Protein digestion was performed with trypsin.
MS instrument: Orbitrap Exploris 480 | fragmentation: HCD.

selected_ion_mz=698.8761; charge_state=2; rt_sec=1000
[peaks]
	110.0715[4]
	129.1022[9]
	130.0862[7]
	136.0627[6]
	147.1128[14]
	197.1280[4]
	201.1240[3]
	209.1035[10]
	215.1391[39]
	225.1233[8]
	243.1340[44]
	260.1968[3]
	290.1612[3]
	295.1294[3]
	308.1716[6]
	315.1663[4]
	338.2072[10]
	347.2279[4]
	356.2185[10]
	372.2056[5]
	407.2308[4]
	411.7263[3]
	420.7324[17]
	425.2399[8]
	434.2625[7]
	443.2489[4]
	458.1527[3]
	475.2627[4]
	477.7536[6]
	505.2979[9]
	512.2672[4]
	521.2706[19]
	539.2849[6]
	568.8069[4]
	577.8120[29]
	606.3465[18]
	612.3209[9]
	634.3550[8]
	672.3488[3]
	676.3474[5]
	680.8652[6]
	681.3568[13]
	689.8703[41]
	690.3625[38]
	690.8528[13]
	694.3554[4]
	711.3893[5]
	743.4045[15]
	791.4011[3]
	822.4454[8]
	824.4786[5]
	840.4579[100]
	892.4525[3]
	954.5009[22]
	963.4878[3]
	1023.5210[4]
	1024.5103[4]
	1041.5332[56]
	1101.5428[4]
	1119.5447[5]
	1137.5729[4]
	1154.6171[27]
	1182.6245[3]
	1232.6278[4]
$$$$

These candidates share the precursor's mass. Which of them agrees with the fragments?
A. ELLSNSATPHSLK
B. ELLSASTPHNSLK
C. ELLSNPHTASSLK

ELLSNPHTASSLK, candidate C.

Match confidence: high
Fragment ions: 147.1128 -> y1 | 260.1968 -> y2 | 347.2279 -> y3 | 434.2625 -> y4 | 505.2979 -> y5 | 606.3465 -> y6 | 743.4045 -> y7 | 372.2056 -> y7^2 | 840.4579 -> y8 | 420.7324 -> y8^2 | 954.5009 -> y9 | 477.7536 -> y9^2 | 1041.5332 -> y10 | 521.2706 -> y10^2 | 1154.6171 -> y11 | 577.8120 -> y11^2 | 634.3550 -> y12^2 | 243.1340 -> b2 | 356.2185 -> b3 | 443.2489 -> b4 | 791.4011 -> b7 | 892.4525 -> b8 | 963.4878 -> b9 | 129.1022 -> y1-H2O | 130.0862 -> y1-NH3 | 822.4454 -> y8-H2O | 411.7263 -> y8-H2O^2 | 1023.5210 -> y10-H2O | 1024.5103 -> y10-NH3 | 512.2672 -> y10-H2O^2 | 568.8069 -> y11-H2O^2 | 225.1233 -> b2-H2O | 338.2072 -> b3-H2O | 425.2399 -> b4-H2O | 539.2849 -> b5-H2O | 1119.5447 -> b11-H2O | 1232.6278 -> b12-H2O | 215.1391 -> a2 | 689.8703 -> precursor-H2O^2 | 690.3625 -> precursor-NH3^2 | 201.1240 -> LS internal | 315.1663 -> LSN internal | 110.0715 -> immonium H
Another precursor seems to contribute: QSSGDVLVHGVSGR, 2+, precursor 699.36. Ions: 475.2627 -> y5 | 612.3209 -> y6 | 711.3893 -> y7 | 824.4786 -> y8 | 1182.6245 -> y12